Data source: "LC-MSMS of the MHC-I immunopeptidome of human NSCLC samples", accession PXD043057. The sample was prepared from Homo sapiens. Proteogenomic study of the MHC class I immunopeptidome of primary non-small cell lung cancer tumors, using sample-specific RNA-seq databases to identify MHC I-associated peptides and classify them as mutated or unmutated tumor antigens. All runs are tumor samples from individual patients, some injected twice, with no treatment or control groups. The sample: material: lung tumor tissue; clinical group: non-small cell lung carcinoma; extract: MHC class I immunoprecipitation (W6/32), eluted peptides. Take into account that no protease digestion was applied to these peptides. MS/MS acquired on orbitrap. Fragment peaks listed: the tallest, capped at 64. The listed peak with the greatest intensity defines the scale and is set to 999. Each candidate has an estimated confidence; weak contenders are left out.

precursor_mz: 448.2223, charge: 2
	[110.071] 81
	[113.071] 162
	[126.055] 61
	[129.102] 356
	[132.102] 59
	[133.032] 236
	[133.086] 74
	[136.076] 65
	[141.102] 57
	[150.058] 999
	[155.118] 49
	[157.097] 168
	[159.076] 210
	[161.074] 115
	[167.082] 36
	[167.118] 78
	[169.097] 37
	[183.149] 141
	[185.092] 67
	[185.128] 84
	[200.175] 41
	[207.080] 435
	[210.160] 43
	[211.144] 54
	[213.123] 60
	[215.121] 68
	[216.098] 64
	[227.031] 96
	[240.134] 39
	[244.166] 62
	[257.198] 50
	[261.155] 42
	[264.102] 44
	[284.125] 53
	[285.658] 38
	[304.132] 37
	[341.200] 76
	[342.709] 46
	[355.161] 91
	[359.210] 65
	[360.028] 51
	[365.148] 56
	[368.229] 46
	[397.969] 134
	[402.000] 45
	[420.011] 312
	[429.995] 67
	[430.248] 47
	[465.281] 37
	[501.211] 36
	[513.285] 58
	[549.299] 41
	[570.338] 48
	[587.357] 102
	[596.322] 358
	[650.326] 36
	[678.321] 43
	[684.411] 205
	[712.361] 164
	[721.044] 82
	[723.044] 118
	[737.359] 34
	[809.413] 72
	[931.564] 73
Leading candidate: KVMATTGGM
Posterior probability: 0.99
PTMs: none | Chemical formula: C36H66N10O12S2 | Calculated monoisotopic mass: 894.4303 Da | Mass error: -0.3 ppm | Explained intensity: 29% | Cleavages seen: 6 of 8 | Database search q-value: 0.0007 | From protein: Heterogeneous nuclear ribonucleoprotein M (HNRNPM, P52272) | Species: Homo sapiens
Peak assignments:
y1: 150.058
a2: 200.175
y2: 207.080
b2-H2O: 210.160
b2-NH3: 211.144
internal TGG: 216.098
y3: 264.102
internal MAT: 304.132
b3-H2O: 341.200
b3: 359.210
y4: 365.148
b4: 430.248
b5-H2O: 513.285